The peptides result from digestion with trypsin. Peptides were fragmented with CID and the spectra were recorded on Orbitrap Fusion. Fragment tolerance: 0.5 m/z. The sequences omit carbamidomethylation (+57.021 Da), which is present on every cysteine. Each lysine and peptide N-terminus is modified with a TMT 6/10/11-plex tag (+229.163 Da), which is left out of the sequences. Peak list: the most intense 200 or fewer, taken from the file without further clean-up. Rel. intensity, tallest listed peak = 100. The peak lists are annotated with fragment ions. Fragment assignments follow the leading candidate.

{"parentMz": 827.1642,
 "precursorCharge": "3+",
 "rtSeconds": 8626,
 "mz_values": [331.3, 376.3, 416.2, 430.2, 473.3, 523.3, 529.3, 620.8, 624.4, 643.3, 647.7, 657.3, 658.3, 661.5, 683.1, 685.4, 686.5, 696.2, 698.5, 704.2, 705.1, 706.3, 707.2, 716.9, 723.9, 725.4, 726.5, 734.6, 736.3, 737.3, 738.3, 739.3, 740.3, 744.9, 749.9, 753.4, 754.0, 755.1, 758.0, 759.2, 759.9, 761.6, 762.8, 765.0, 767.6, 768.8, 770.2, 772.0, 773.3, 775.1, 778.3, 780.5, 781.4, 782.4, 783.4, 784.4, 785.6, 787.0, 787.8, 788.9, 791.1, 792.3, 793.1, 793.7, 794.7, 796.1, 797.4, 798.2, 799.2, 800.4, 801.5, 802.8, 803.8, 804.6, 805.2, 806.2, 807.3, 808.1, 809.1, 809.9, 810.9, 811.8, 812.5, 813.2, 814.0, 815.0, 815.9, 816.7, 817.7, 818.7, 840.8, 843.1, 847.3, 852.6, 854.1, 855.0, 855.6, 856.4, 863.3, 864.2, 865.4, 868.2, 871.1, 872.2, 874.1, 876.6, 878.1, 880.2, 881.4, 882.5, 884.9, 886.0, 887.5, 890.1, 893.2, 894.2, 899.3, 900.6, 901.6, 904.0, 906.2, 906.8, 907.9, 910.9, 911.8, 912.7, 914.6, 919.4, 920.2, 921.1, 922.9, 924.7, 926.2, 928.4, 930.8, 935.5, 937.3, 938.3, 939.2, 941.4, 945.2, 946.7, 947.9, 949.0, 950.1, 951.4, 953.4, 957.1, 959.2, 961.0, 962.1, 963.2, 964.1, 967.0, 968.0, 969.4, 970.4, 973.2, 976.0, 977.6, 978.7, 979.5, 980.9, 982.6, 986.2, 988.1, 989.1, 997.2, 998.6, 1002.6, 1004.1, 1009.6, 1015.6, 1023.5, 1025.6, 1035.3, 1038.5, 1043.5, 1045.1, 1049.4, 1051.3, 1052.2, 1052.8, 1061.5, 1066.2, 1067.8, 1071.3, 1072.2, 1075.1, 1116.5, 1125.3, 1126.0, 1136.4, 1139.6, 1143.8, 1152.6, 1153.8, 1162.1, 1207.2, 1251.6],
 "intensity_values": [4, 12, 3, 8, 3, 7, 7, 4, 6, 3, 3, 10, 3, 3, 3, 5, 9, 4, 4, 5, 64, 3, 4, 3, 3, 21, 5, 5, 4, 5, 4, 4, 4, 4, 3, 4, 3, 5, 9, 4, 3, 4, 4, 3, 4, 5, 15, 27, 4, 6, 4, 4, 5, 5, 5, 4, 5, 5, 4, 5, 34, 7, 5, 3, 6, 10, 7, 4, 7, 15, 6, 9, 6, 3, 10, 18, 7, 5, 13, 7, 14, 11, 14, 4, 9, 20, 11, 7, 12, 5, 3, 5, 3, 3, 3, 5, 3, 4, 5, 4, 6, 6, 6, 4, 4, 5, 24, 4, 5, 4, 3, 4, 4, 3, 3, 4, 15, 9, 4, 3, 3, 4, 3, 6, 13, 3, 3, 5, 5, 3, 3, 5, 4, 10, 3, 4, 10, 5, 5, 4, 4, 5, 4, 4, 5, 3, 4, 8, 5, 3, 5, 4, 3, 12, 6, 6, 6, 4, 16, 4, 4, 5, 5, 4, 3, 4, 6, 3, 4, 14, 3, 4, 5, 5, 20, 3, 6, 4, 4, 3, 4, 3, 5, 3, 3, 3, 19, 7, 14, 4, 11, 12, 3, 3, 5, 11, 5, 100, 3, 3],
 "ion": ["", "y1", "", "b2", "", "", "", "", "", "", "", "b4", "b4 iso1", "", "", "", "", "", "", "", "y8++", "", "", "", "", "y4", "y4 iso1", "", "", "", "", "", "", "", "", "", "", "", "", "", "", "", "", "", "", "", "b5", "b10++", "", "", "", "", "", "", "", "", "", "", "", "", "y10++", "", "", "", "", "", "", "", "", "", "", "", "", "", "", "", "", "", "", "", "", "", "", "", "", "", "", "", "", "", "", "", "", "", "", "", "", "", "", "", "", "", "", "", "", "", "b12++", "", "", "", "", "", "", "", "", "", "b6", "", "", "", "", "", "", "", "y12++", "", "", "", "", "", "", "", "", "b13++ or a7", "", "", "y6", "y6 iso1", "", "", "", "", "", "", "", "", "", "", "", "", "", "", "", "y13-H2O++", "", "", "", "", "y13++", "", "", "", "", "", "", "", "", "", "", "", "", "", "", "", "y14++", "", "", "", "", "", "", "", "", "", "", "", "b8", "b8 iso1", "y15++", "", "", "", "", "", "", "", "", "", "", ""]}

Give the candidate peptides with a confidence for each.
1. TVVQLEGDNKLVTTFK (confidence 0.99)

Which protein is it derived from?
Fatty acid-binding protein, liver (FABP1, P07148), residues 81 to 96 (shared; other genes: 1).

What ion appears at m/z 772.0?
The ion at m/z 772.0 is b10++, corresponding to the first 10 residues (TVVQLEGDNK), charge 2+.

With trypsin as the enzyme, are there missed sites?
1, on the C-terminal side of K10.

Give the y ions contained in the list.
y1, y4, y6, y8, y10, y12, y13, y14 and y15.